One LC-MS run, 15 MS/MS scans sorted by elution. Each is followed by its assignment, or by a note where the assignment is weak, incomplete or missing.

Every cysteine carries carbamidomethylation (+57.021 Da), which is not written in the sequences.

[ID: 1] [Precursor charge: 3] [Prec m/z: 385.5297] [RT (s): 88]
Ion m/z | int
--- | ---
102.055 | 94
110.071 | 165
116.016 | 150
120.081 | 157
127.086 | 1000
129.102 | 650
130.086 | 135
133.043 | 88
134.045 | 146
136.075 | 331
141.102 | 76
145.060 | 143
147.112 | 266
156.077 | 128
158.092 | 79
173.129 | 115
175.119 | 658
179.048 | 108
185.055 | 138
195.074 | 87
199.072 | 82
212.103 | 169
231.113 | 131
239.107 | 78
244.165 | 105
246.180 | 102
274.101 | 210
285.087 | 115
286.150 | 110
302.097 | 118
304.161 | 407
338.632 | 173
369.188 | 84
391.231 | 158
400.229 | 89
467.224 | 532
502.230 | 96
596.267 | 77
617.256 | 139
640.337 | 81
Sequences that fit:
1. SNGDIIHVDGK, tentative
2. SGGGDPSKPQPK, doubtful
The fragments do not clearly separate these candidates.
What each peak is, taking the likeliest candidate: 110.07: Imm-H, 129.10: y1-H2O, 130.09: y1-NH3, 147.11: y1, 185.06: b2-NH3, 369.19: b7²⁺, 391.23: y7²⁺, 467.22: b9-H2O²⁺

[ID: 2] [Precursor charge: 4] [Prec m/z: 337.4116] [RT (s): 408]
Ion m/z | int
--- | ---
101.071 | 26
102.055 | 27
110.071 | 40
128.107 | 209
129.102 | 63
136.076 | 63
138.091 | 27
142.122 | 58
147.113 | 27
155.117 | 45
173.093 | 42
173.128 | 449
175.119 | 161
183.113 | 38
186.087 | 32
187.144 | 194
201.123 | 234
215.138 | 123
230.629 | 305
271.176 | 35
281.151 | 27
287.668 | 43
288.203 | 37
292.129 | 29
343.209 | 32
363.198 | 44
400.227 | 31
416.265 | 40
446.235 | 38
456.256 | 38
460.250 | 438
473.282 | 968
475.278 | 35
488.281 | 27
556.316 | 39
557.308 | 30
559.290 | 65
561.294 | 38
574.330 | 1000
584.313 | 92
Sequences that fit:
1. YQTM[Oxidation]TGHHVTR, tentative
What each peak is: 101.07: Imm-Q, 110.07: Imm-H, 136.08: Imm-Y, 175.12: y1, 292.13: b2

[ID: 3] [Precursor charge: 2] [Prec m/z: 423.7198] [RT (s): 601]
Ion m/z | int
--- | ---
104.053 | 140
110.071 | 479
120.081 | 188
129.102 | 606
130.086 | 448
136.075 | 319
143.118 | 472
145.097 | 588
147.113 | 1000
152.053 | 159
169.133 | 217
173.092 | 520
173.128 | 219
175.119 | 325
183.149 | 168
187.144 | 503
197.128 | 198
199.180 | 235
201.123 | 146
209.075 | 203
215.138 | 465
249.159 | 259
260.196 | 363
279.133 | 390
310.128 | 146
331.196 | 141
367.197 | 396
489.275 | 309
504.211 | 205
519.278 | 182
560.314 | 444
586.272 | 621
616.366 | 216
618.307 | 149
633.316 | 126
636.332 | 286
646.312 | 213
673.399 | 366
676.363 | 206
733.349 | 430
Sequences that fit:
1. LSDENLR, tentative
2. LSENDLR, doubtful
3. LSNGNDVK, doubtful
The fragments do not clearly separate these candidates.
What each peak is, taking the likeliest candidate: 173.13: a2, 175.12: y1, 201.12: b2, 646.31: y5, 733.35: y6

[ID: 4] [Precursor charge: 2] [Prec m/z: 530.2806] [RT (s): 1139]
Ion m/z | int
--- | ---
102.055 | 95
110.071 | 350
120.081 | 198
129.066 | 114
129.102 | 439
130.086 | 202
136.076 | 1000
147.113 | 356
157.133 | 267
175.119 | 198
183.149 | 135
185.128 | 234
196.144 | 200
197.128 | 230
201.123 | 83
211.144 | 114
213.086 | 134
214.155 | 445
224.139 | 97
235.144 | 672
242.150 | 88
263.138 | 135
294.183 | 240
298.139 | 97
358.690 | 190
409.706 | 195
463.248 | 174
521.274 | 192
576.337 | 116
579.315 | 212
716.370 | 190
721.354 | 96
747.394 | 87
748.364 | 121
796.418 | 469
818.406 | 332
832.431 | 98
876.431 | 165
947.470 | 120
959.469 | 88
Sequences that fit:
1. QIPAELTCK, confident
What each peak is: 102.06: Imm-E, 129.10: y1-H2O, 130.09: y1-NH3, 147.11: y1, 214.16: a2, 224.14: b2-H2O, 242.15: b2, 298.14: PAE internal, 409.71: y7²⁺, 521.27: y4, 721.35: y6, 818.41: y7

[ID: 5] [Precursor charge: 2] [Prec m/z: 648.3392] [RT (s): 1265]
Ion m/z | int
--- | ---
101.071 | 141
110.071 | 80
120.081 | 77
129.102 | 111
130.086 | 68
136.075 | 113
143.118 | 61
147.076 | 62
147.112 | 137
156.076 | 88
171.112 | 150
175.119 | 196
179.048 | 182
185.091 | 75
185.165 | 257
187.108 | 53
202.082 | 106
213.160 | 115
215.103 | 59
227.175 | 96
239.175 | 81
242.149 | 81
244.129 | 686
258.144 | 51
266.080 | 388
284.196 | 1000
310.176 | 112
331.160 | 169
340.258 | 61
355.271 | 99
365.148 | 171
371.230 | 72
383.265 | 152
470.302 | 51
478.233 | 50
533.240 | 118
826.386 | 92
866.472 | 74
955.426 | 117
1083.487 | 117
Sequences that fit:
1. VDSQNSYLITR, leaning
2. LLGVINSCYEK, doubtful
The fragments do not clearly separate these candidates.
What each peak is, taking the likeliest candidate: 101.07: Imm-Q, 136.08: Imm-Y, 175.12: y1, 187.11: a2, 215.10: b2, 866.47: y7

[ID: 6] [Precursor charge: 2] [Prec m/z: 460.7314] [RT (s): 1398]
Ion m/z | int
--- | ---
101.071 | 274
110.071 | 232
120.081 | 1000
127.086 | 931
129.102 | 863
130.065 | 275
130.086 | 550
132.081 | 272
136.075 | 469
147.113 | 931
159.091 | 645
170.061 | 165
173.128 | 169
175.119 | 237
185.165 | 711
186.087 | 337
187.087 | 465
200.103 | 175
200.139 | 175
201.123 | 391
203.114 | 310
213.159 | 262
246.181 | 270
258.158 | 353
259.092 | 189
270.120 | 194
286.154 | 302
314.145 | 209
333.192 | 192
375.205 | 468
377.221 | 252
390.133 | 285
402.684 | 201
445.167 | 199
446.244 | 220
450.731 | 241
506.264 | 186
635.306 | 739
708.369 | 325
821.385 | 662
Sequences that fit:
1. VWEEMVK, confident
What each peak is: 129.10: y1-H2O, 130.09: y1-NH3, 147.11: y1, 159.09: Imm-W, 246.18: y2, 258.16: a2, 286.15: b2, 377.22: y3, 390.13: EEM internal, 402.68: y6-NH3²⁺, 506.26: y4, 635.31: y5, 821.39: y6

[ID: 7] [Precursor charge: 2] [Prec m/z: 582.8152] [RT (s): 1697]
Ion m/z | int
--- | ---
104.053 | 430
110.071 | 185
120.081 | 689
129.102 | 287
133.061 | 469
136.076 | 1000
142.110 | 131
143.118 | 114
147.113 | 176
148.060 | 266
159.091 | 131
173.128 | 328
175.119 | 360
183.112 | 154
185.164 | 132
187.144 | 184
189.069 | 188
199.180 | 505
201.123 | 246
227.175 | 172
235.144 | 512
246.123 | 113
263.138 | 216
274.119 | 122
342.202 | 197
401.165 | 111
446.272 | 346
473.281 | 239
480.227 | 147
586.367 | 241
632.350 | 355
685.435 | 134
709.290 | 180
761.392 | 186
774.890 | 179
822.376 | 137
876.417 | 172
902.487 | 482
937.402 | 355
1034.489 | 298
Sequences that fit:
1. VYGCVIGLQR, confident
What each peak is: 136.08: Imm-Y, 175.12: y1, 235.14: a2, 263.14: b2, 473.28: y4, 586.37: y5, 685.44: y6, 902.49: y8
Probably mixed in: MGTDEWGLTR, 2+, precursor 583.27. Ions: 189.07: b2, 446.27: y4, 632.35: y5, 761.39: y6, 876.42: y7, 1034.49: y9

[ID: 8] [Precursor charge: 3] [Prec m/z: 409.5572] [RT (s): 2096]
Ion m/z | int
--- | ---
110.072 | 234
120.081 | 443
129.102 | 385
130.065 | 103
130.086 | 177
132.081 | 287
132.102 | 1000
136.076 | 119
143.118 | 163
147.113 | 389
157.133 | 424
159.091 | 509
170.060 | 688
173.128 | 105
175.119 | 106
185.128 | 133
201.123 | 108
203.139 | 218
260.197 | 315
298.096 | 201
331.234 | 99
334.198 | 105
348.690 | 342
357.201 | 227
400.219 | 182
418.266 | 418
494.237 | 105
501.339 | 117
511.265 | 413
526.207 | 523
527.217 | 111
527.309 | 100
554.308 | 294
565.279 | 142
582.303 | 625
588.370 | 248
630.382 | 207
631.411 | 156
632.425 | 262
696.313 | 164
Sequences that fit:
1. HCLDLGISALK, confident
What each peak is: 110.07: Imm-H, 129.10: y1-H2O, 130.09: y1-NH3, 147.11: y1, 201.12: y4-NH3²⁺, 260.20: y2, 298.10: b2, 331.23: y3, 418.27: y4, 526.21: b4, 588.37: y6, 696.31: b6

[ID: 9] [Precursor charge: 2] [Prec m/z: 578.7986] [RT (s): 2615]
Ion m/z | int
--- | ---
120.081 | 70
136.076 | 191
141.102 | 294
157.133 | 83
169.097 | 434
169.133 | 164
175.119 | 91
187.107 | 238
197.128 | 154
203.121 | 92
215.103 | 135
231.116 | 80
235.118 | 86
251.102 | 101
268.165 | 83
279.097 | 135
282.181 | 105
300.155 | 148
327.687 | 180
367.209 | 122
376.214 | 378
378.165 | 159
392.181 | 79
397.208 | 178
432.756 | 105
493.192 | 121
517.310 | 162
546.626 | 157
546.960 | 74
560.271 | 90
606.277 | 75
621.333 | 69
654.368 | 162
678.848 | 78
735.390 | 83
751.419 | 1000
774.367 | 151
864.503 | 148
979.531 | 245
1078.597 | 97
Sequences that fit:
1. DVAVLDFSYK, tentative
What each peak is: 120.08: Imm-F, 136.08: Imm-Y, 187.11: a2, 215.10: b2, 397.21: y3
Probably mixed in: VPALDYVDIPHTQIR, 3+, precursor 579.65. Ions: 175.12: y1, 197.13: b2, 268.17: b3, 517.31: y4, 654.37: y5, 751.42: y6, 864.50: y7, 979.53: y8, 1078.60: y9

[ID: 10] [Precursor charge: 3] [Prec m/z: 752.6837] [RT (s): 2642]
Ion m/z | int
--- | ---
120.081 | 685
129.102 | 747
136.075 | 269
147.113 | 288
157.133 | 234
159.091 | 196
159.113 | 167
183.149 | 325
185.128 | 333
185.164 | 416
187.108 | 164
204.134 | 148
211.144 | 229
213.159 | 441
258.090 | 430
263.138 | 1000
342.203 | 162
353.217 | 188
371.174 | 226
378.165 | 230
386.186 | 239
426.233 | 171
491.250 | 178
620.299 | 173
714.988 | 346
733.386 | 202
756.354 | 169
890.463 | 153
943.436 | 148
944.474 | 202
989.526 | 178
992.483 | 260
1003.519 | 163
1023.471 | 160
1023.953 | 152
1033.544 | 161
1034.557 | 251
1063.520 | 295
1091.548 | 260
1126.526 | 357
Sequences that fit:
1. IPCITCPCKPEGSMFTMVK, fairly confident
What each peak is: 120.08: Imm-F, 129.10: y1-H2O, 147.11: y1, 183.15: a2, 211.14: b2, 371.17: b3, 386.19: PCK internal, 714.99: y18³⁺, 756.35: y13²⁺, 943.44: y16²⁺, 1126.53: y10

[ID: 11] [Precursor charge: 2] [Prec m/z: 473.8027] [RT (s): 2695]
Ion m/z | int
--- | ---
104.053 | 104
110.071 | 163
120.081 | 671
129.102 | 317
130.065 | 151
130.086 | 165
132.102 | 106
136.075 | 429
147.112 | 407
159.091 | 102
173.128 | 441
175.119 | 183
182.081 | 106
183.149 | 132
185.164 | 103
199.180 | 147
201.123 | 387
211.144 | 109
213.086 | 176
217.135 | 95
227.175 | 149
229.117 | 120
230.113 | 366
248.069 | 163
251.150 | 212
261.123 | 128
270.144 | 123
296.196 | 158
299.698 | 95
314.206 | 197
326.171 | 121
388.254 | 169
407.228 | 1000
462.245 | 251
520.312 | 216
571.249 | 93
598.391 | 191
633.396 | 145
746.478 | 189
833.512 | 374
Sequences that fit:
1. ISLLLPYK, confident
What each peak is: 129.10: y1-H2O, 130.09: y1-NH3, 136.08: Imm-Y, 147.11: y1, 173.13: a2, 183.15: LP-CO internal, 199.18: LL-CO internal, 201.12: b2, 211.14: LP internal, 227.18: LL internal, 261.12: PY internal, 296.20: b3-H2O, 314.21: b3, 407.23: y3, 520.31: y4, 633.40: y5, 746.48: y6, 833.51: y7

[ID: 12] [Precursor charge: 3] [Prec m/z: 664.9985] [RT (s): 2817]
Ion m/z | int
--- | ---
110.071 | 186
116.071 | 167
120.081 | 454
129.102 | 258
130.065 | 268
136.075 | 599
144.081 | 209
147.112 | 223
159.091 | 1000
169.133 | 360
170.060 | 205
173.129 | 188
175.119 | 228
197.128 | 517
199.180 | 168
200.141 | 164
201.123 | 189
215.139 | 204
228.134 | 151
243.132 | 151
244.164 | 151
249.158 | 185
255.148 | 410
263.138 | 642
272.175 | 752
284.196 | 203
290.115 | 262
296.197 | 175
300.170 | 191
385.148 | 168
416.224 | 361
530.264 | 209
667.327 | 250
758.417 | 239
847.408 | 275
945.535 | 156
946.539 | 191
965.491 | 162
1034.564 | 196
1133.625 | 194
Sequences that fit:
1. WLEDELELNALHNPGSR, fairly confident
What each peak is: 110.07: Imm-H, 159.09: Imm-W, 175.12: y1, 272.18: a2, 300.17: b2, 416.22: y4, 530.26: y5, 667.33: y6, 847.41: y15²⁺, 965.49: y9

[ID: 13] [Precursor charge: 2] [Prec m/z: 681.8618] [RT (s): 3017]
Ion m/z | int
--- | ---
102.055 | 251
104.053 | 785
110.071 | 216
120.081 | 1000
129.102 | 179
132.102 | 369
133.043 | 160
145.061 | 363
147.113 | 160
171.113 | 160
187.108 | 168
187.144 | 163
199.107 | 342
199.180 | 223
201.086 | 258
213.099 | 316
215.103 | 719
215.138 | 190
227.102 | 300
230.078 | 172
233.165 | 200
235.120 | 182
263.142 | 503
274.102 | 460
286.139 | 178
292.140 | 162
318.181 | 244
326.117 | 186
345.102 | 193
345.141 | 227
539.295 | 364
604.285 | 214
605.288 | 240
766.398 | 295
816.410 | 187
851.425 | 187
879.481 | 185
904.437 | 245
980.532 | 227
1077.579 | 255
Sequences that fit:
1. VDAPTIYDLIDK, confident
What each peak is: 129.10: y1-H2O, 147.11: y1, 187.11: a2, 215.10: b2, 286.14: b3, 539.30: y9²⁺, 766.40: y6, 879.48: y7, 980.53: y8, 1077.58: y9

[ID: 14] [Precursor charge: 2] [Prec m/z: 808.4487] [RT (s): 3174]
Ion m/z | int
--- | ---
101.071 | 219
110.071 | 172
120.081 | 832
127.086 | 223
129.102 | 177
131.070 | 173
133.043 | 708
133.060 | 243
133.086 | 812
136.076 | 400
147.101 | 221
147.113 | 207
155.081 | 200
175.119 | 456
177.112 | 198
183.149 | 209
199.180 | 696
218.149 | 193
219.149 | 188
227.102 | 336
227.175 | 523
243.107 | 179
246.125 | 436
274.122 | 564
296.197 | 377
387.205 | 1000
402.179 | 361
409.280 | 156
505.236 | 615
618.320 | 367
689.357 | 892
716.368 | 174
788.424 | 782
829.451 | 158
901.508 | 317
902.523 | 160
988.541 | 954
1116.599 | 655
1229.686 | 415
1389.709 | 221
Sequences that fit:
1. ILCLQSLVALSQDR, confident
What each peak is: 101.07: Imm-Q, 133.04: Imm-C(cam), 175.12: y1, 199.18: a2, 227.18: b2, 246.13: LC-CO internal, 274.12: LC internal, 387.21: b3, 402.18: CLQ internal, 505.24: y4, 618.32: y5, 689.36: y6, 788.42: y7, 901.51: y8, 988.54: y9, 1116.60: y10, 1229.69: y11, 1389.71: y12

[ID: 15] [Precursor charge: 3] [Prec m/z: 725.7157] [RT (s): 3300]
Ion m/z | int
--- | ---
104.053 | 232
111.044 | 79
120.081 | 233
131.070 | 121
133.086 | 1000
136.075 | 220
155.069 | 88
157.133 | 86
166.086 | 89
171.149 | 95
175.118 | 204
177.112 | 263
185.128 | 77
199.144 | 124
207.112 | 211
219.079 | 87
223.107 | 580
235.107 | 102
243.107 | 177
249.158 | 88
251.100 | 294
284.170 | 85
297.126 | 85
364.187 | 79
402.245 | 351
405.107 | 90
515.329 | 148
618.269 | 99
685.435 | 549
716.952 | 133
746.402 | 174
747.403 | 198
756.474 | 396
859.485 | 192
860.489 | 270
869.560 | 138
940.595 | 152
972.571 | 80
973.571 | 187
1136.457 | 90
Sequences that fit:
1. MFNDDVQGTAGVAIAGLLGAVR, fairly confident
Species: Arabidopsis thaliana
What each peak is: 104.05: Imm-M, 120.08: Imm-F, 175.12: y1, 402.25: y4, 515.33: y5, 685.44: y7, 756.47: y8, 869.56: y9, 940.60: y10, 1136.46: b11

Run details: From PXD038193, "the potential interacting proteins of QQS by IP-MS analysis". Sample organism: Arabidopsis thaliana. Sample conditions: material: anthers; time: flower stage 12-15; genotype: QQS overexpression (35S:QQS-Flag); extract: anti-FLAG immunoprecipitation. Digestion enzyme: trypsin. Setup: LTQ, HCD.